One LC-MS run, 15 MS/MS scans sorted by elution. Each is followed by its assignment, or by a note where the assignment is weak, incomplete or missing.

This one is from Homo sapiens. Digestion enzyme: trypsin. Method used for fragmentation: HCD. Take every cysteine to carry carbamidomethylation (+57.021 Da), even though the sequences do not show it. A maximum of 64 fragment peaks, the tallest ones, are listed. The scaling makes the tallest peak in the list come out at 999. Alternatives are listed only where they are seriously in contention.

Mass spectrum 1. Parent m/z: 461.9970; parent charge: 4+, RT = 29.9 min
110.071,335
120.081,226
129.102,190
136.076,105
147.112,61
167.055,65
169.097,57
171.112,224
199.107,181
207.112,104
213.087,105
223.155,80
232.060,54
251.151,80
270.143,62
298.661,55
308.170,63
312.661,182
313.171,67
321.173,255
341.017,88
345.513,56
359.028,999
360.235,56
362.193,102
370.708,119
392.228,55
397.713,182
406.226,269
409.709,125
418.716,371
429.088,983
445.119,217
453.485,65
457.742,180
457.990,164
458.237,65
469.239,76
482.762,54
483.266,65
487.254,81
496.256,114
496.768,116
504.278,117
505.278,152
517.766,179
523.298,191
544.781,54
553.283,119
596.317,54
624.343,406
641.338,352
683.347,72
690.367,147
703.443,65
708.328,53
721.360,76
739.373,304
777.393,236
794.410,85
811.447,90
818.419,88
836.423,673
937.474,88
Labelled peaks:
ion	m/z
y1 +K	147.112
y3 +RG	360.235
y4 +Y	523.298
y5 +T	624.343
y6 +D	739.373
y7 +P	836.423
y7(2+)	418.716
y8 +T	937.474
y8(2+)	469.239
y9(2+) +P	517.766
y9(3+)	345.513
y10(2+) +A	553.283
y14(2+)	794.410
b4	504.278
b5 +H	641.338
b5(2+)	321.173
b6(2+) +V	370.708
b7 +A	811.447
b7(2+)	406.226
b9(2+) +PT	505.278
y1-H2O	129.102
y6-H2O	721.360
y7-H2O	818.419
y7-H2O(2+)	409.709
b4-NH3	487.254
b5-NH3(2+)	312.661
b6-NH3(2+)	362.193
b7-NH3(2+)	397.713
b9-NH3(2+)	496.768
precursor-NH3(4+)	457.742
internal-AP	169.097
internal-VA	171.112
internal-PT	199.107
internal-PD	213.087
internal-APT	270.143
internal-HVA	308.170
immonium H	110.071
immonium F	120.081
immonium Y	136.076
precursor-NH3(4+) isotope	457.990
precursor-NH3(4+) 2nd isotope	458.237
ID: KEFVHVAPTPDTYRGK (near certain, 99%)
Mass error: +0.4 ppm; Taxon: Homo sapiens

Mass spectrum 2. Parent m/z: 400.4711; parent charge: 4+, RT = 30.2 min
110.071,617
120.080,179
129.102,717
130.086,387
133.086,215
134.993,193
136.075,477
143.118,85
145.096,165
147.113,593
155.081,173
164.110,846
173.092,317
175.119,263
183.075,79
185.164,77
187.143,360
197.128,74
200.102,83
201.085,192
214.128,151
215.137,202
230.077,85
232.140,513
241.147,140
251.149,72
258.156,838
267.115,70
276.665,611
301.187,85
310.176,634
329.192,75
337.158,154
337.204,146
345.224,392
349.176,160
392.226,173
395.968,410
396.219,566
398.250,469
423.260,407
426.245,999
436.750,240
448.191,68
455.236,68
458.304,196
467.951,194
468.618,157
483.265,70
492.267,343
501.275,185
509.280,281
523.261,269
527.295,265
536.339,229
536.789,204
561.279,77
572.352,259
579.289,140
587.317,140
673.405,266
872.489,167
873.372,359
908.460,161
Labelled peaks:
ion	m/z
y1 +K	147.113
y2 +Y	310.176
y3 +I	423.260
y4 +I	536.339
y5 +H	673.405
y5(2+)	337.204
y7 +AQ	872.489
y7(2+)	436.750
y8(2+) +E	501.275
y9(2+) +A	536.789
y10(2+) +T	587.317
b2 +RT	258.156
b4 +PA	426.245
b5 +T	527.295
y1-H2O	129.102
y1-NH3	130.086
y8-H2O(2+)	492.267
b5-H2O	509.280
b9-H2O	908.460
b10-H2O(2+)	523.261
a4	398.250
precursor-H2O(4+)	395.968
precursor-NH3(4+)	396.219
internal-AT-CO	145.096
internal-AT-H2O	155.081
internal-AT	173.092
internal-AE-H2O	183.075
internal-AQ	200.102
internal-AE	201.085
internal-HI	251.149
immonium H	110.071
immonium Y	136.075
ID: RTPATAEAQHIIYK (near certain, 99%)
Mass error: -1.5 ppm; Taxon: Homo sapiens

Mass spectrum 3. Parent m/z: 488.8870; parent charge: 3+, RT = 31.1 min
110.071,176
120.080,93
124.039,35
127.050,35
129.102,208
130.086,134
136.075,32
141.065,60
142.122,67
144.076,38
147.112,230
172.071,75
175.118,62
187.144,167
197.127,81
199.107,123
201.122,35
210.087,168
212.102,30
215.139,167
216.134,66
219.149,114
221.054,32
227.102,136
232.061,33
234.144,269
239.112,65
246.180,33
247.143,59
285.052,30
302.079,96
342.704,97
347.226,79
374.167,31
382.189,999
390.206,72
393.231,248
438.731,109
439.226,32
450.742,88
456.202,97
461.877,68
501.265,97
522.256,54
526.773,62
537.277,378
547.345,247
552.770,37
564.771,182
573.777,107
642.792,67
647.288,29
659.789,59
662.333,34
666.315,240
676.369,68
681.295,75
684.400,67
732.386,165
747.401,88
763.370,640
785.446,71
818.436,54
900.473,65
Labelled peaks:
ion	m/z
y1 +K	147.112
y2 +S	234.144
y3 +L	347.226
y5 +SL	547.345
y6 +H	684.400
y6(2+)	342.704
y7 +T	785.446
y7(2+)	393.231
y8 +D	900.473
y8(2+)	450.742
y9(2+) +T	501.265
y1-H2O	129.102
y1-NH3	130.086
y2-H2O	216.134
y12-H2O(2+)	666.315
internal-THSL	439.226
immonium H	110.071
ID: N[+0.9840]GMCTDTHSLLSK (near certain, 98%)
Mass error: +0.5 ppm; Taxon: Homo sapiens

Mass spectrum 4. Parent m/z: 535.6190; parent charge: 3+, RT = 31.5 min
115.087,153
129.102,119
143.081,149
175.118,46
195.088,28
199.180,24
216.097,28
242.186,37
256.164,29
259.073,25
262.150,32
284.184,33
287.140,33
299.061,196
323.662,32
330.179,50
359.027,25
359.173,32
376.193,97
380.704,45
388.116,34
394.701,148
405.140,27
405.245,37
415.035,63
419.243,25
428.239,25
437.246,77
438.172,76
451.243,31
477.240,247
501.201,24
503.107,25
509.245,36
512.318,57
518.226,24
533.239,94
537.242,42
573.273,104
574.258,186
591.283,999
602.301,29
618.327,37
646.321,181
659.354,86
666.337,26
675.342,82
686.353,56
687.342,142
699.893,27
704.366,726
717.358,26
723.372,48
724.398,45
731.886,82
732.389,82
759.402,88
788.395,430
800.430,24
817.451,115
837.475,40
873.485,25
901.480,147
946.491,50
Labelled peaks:
ion	m/z
y1 +R	175.118
y2 +S	262.150
y3 +N	376.193
y4 +T	477.240
y5 +N	591.283
y6 +L	704.366
y7 +L	817.451
y8 +E	946.491
y11(2+) +KQM[+15.9949]	675.342
y12(2+) +L	731.886
b2 +AA	143.081
b3 +L	256.164
b5 +KQ	512.318
b6 +M[+15.9949]	659.354
b6(2+)	330.179
b7 +E	788.395
b7(2+)	394.701
b8 +L	901.480
b8(2+)	451.243
y5-H2O	573.273
y5-NH3	574.258
y5-H2O(2+)	287.140
y6-H2O	686.353
y6-NH3	687.342
y7-NH3	800.430
y11-H2O(2+)	666.337
y12-NH3(2+)	723.372
b7-CH4SO	724.398
b8-CH4SO	837.475
a2	115.087
a8	873.485
internal-NT	216.097
internal-LK	242.186
internal-QM[+15.9949]E	405.140
internal-QM[+15.9949]EL	518.226
internal-KQM[+15.9949]E	533.239
y12(2+) isotope	732.389
ID: AALKQM[+15.9949]ELLNTNSR (near certain, 99%)
Mass error: -0.0 ppm; Taxon: Homo sapiens

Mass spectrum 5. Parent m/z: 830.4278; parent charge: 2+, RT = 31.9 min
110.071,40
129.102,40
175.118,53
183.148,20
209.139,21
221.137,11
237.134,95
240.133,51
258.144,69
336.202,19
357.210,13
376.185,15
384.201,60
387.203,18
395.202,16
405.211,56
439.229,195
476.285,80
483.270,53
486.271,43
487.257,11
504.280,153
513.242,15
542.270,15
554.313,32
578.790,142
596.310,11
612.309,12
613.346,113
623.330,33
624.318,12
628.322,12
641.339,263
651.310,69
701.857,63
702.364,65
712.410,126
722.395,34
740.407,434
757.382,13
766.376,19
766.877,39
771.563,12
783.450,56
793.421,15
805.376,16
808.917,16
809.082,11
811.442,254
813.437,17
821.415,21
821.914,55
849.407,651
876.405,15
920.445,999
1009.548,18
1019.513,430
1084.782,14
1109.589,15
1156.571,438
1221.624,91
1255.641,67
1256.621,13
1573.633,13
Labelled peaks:
ion	m/z
y1 +R	175.118
y3 +TY	439.229
y5 +PD	651.310
y7 +PT	849.407
y8 +A	920.445
y9 +V	1019.513
y10 +H	1156.571
y10(2+)	578.790
y11 +V	1255.641
y11(2+)	628.322
y12(2+) +F	701.857
y13(2+) +E	766.376
b2 +KE	258.144
b3 +F	405.211
b4 +V	504.280
b5 +H	641.339
b6 +V	740.407
b7 +A	811.442
b9 +PT	1009.548
b11 +PD	1221.624
b2-H2O	240.133
b3-H2O	387.203
b4-H2O	486.271
b4-NH3	487.257
b5-H2O	623.330
b5-NH3	624.318
b6-H2O	722.395
a4	476.285
a5	613.346
a6	712.410
a7	783.450
precursor-H2O(2+)	821.415
precursor-NH3(2+)	821.914
internal-VH-CO	209.139
internal-VH	237.134
internal-VHV	336.202
internal-EFV	376.185
internal-FVH	384.201
internal-FVHV	483.270
internal-EFVH	513.242
immonium H	110.071
y12(2+) isotope	702.364
ID: KEFVHVAPTPDTYR (near certain, 99%)
Mass error: -0.4 ppm; Taxon: Homo sapiens

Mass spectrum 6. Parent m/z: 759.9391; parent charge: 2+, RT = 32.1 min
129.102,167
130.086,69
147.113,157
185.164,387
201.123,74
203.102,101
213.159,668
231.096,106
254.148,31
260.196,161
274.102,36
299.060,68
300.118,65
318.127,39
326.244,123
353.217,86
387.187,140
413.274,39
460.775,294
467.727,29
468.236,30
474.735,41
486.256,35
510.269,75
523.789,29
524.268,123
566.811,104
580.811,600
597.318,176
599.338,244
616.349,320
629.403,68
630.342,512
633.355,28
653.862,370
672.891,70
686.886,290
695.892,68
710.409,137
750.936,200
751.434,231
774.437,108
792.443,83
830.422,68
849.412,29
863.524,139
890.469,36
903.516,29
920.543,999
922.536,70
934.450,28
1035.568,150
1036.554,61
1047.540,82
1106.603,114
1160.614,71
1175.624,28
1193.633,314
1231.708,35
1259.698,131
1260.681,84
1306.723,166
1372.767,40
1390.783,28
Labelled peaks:
ion	m/z
y1 +K	147.113
y2 +L	260.196
y5 +RNV	629.403
y7 +PH	863.524
y8 +G	920.543
y8(2+)	460.775
y9 +D	1035.568
y10 +A	1106.603
y11 +S	1193.633
y11(2+)	597.318
y12 +L	1306.723
y12(2+)	653.862
y13(2+) +L	710.409
b2 +VL	213.159
b3 +L	326.244
b4 +S	413.274
b6 +AD	599.338
b9 +GPH	890.469
b10(2+) +R	523.789
b11 +N	1160.614
b11(2+)	580.811
b12(2+) +V	630.342
b13 +L	1372.767
b13(2+)	686.886
y1-H2O	129.102
y1-NH3	130.086
y8-NH3	903.516
y11-H2O	1175.624
a2	185.164
precursor-H2O(2+)	750.936
precursor-NH3(2+)	751.434
internal-LS	201.123
internal-SAD	274.102
internal-LSAD	387.187
ID: VLLSADGPHRNVLK (near certain, 99%)
Mass error: -2.7 ppm; Taxon: Homo sapiens

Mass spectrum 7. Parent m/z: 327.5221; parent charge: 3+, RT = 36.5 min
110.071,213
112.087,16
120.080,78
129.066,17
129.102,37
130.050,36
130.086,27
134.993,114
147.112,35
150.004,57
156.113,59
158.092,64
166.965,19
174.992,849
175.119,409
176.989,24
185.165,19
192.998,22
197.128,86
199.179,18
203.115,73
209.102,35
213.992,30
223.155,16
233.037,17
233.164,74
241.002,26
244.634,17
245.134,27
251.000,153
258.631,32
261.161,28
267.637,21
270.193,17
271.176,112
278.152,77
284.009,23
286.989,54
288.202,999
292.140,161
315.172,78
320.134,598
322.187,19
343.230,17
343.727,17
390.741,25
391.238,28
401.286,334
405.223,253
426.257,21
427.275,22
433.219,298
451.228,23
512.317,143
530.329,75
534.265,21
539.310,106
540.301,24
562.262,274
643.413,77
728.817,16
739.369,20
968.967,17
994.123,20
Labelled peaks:
ion	m/z
y1 +R	175.119
y2 +L	288.202
y3 +L	401.286
y4 +E	530.329
y5 +I	643.413
y6(2+) +H	390.741
y7(2+) +A	426.257
b4	451.228
y1-NH3	158.092
y2-H2O	270.193
y2-NH3	271.176
y4-H2O	512.317
b3-H2O	320.134
b4-H2O	433.219
b5-H2O	562.262
internal-AH	209.102
internal-AHI	322.187
immonium H	110.071
immonium R-NH3	112.087
ID: EAHIELLR (near certain, 99%)
Mass error: -0.6 ppm; Taxon: Homo sapiens

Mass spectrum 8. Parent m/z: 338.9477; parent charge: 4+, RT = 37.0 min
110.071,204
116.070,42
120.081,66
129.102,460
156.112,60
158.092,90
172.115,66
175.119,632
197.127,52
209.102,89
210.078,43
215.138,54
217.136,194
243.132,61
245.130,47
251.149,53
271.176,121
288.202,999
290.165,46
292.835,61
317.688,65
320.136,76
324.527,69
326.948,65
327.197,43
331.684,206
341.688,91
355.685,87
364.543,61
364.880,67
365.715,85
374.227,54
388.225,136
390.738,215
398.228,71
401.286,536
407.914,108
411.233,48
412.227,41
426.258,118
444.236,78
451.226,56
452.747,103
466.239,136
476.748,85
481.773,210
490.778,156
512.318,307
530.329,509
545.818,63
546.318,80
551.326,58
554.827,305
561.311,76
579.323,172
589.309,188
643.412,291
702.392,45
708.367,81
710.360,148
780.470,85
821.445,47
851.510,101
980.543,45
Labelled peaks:
ion	m/z
y1 +R	175.119
y2 +L	288.202
y3 +L	401.286
y4 +E	530.329
y5 +I	643.412
y6 +H	780.470
y6(2+)	390.738
y7 +A	851.510
y7(2+)	426.258
y8 +E	980.543
y8(2+)	490.778
y9(2+) +K	554.827
y10(3+) +L	407.914
b2 +ML	245.130
b6	710.360
b6(2+)	355.685
b7(2+) +I	412.227
b8(2+) +E	476.748
y1-NH3	158.092
y2-NH3	271.176
y4-H2O	512.318
y8-H2O(2+)	481.773
y9-H2O(2+)	545.818
a2	217.136
internal-AH	209.102
internal-IE-CO	215.138
internal-IE	243.132
internal-HI	251.149
internal-EAHI	451.226
internal-KEAH	466.239
immonium H	110.071
y9-H2O(2+) isotope	546.318
ID: MLKEAHIELLR (near certain, 99%)
Mass error: -2.1 ppm; Taxon: Homo sapiens

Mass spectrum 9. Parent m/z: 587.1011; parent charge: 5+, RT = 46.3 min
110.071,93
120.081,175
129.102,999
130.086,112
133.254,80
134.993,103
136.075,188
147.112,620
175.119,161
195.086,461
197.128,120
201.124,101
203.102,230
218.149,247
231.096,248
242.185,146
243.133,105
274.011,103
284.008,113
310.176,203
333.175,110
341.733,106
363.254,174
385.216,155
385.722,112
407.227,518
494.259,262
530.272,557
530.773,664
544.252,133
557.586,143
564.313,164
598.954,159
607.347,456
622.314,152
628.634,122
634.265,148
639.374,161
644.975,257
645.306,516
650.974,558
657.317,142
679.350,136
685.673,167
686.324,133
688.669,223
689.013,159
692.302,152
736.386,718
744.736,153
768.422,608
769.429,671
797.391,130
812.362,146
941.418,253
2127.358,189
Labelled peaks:
ion	m/z
y1 +K	147.112
y2 +Y	310.176
y3 +P	407.227
y4 +S	494.259
y5 +I	607.347
y6 +E	736.386
b2 +GH	195.086
b16(3+)	598.954
y1-H2O	129.102
y1-NH3	130.086
immonium H	110.071
immonium Y	136.075
ID: GHQDVITLDHAYHGHLSSLIEISPYK via the M+1 peak (very likely, 90%)
Taxon: Homo sapiens

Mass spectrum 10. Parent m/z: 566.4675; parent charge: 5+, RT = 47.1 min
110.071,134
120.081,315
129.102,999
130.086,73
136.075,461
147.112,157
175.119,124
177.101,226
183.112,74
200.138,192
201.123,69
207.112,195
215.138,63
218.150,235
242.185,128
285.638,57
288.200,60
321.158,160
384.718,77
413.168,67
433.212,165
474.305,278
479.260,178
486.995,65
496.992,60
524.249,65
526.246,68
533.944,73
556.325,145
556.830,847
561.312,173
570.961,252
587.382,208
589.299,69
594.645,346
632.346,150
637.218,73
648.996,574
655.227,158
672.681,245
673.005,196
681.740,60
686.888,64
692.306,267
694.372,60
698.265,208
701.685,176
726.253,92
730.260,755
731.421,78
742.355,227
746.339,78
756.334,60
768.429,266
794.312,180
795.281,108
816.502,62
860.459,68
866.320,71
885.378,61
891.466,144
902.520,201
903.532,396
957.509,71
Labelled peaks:
ion	m/z
y1 +R	175.119
y4 +NSG	433.212
y5(2+) +H	285.638
y6(2+) +A	321.158
y7 +D	756.334
y8 +E	885.378
y15(3+)	570.961
y16(2+) +A	891.466
y16(3+)	594.645
y17(3+) +Y	648.996
y18(3+) +A	672.681
y19(3+) +S	701.685
b6	655.227
b6-H2O	637.218
b8-H2O	795.281
b9-H2O	866.320
immonium H	110.071
immonium Y	136.075
ID: EDHADSASAYADEVKKIIEDAHNSGR (very likely, 90%)
Mass error: +0.1 ppm; Taxon: Homo sapiens

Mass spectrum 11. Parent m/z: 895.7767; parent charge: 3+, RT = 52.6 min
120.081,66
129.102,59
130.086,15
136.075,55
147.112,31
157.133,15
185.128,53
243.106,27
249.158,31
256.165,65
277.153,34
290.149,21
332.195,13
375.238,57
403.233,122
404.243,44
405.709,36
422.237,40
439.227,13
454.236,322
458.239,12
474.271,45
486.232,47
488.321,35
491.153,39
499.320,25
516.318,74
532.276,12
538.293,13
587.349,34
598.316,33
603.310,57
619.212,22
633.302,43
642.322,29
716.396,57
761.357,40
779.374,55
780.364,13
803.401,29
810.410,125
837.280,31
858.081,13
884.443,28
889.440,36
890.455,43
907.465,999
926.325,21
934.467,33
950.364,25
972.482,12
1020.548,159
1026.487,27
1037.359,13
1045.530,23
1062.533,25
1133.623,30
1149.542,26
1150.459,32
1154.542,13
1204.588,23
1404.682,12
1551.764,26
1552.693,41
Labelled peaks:
ion	m/z
y1 +K	147.112
y3 +FQ	422.237
y5 +GY	642.322
y7 +PA	810.410
y7(2+)	405.709
y8 +P	907.465
y8(2+)	454.236
y9 +I	1020.548
y10 +I	1133.623
b2 +IA	185.128
b3 +A	256.165
b4 +F	403.233
b5 +I	516.318
b6 +A	587.349
b7 +E	716.396
b9 +SM	934.467
b10 +Q	1062.533
y1-H2O	129.102
y1-NH3	130.086
a2	157.133
a4	375.238
a5	488.321
precursor-H2O(3+)	889.440
internal-GGQ	243.106
internal-AAF	290.149
internal-AFI	332.195
internal-PPAGY	486.232
internal-PPAGYF	633.302
immonium F	120.081
immonium Y	136.075
ID: IAAFIAESMQSCGGQIIPPAGYFQK via the M+1 peak (likely, 80%); IAAFIAESMQSCGGQ[+0.9840]IIPPAGYFQK (long shot, 5%)
Deamidation and a 13C precursor both add about 1 Da.
Taxon: Homo sapiens

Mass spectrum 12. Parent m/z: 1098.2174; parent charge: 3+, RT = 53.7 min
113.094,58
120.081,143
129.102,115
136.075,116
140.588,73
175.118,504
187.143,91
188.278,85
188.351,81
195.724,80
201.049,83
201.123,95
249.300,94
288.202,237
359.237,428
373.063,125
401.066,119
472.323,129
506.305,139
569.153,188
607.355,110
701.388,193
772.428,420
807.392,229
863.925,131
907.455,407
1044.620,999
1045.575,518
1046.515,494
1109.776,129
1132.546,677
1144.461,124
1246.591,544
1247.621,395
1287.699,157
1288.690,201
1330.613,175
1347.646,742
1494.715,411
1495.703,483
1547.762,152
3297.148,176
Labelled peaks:
ion	m/z
y1 +R	175.118
y2 +L	288.202
y3 +A	359.237
y4 +F	506.305
y5 +T	607.355
y9	1044.620
y11 +NE	1287.699
b2 +LS	201.123
b16-H2O(2+)	863.925
immonium F	120.081
ID: LSQTSNVDKEEEAVTIEMNEPVQLTFALR via the M+1 peak (very likely, 85%)
Taxon: Homo sapiens

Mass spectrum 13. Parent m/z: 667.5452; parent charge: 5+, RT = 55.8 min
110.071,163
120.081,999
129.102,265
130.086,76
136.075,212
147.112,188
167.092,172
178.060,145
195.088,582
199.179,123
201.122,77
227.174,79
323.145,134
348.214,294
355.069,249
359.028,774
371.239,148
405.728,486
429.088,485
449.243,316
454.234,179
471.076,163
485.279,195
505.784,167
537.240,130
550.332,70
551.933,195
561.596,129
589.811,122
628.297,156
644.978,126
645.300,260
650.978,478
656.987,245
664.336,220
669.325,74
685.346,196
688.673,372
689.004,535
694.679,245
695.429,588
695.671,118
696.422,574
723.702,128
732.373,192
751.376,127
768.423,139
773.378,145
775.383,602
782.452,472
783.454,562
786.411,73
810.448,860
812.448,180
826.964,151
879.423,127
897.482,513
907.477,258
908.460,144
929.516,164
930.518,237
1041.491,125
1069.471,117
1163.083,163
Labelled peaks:
ion	m/z
y1 +K	147.112
y4 +KFQ	550.332
y6 +PY	810.448
y6(2+)	405.728
y7 +S	897.482
y7(2+)	449.243
y8(2+) +I	505.784
y14(2+)	826.964
b2 +GH	195.088
b3 +Q	323.145
b5 +DV	537.240
b7 +IT	751.376
b18(3+)	656.987
b19(3+) +L	694.679
b20(3+) +I	732.373
b21(3+) +E	775.383
y1-H2O	129.102
y1-NH3	130.086
a2	167.092
immonium H	110.071
immonium F	120.081
immonium Y	136.075
ID: GHQDVITLDHAYHGHLSSLIEISPYKFQK (very likely, 90%)
Mass error: -1.4 ppm; Taxon: Homo sapiens
Probably mixed in: ATENDIYNFFSPLNPVR (3+), giving y3 371.239, y4 485.279, y7 782.452, y8 929.516

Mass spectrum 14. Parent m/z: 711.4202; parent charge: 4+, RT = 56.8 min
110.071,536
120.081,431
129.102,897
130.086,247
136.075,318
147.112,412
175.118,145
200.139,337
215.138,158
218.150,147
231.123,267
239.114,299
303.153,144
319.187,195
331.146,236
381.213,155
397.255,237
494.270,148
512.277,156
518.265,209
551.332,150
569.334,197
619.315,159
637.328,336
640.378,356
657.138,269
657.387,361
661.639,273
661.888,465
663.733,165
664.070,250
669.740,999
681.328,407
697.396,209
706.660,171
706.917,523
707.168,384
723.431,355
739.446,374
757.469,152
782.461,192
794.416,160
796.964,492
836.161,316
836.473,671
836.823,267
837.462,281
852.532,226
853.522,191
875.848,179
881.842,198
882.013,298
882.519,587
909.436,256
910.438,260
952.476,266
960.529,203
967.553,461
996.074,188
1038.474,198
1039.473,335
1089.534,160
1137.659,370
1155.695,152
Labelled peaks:
ion	m/z
y1 +K	147.112
y3 +HL	397.255
y4 +D	512.277
y5 +K	640.378
y6 +V	739.446
y7 +L	852.532
y8 +D	967.553
y10 +GI	1137.659
y10(2+)	569.334
y18(3+)	669.740
y23(3+)	836.161
y24(3+) +H	881.842
y24(4+)	661.639
b2 +AK	200.139
b5 +HTL	551.332
b14(2+)	723.431
b15(2+) +F	796.964
b17(2+) +IG	882.013
b19(2+) +ID	996.074
y1-H2O	129.102
y1-NH3	130.086
y4-H2O	494.270
b3-H2O	319.187
precursor-H2O(4+)	706.917
precursor-NH3(4+)	707.168
internal-TL	215.138
internal-HT	239.114
immonium H	110.071
immonium F	120.081
y24(4+) isotope	661.888
b17(2+) isotope	882.519
ID: AKHTLIGDIRGIGLFIGIDLVKDHLK (near certain, 99%)
Mass error: -2.7 ppm; Taxon: Homo sapiens

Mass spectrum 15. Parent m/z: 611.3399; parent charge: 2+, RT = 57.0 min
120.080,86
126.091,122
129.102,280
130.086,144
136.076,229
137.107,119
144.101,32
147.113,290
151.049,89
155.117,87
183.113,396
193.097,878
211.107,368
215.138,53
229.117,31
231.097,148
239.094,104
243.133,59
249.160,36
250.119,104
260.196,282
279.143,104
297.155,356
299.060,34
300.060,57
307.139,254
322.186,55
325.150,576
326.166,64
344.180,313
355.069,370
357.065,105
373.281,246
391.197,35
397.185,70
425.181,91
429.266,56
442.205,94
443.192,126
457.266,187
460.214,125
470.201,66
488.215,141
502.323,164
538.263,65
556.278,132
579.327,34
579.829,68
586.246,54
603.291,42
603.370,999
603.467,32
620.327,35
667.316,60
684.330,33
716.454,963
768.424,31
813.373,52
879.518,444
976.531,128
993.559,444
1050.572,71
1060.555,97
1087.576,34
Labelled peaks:
ion	m/z
y1 +K	147.113
y2 +I	260.196
y5 +LET	603.370
y6 +L	716.454
y7 +Y	879.518
y8 +N	993.559
y9 +G	1050.572
y1-H2O	129.102
y1-NH3	130.086
y8-NH3	976.531
internal-LET	344.180
internal-NYL	391.197
internal-LLET	457.266
immonium Y	136.076
ID: [+43.0058]-KGNYLLETIK (very likely, 85%); K[+43.0058]GNYLLETIK (long shot, 5%)
Same sequence; the site is what is uncertain.
Mass error: -9.2 ppm; Taxon: Homo sapiens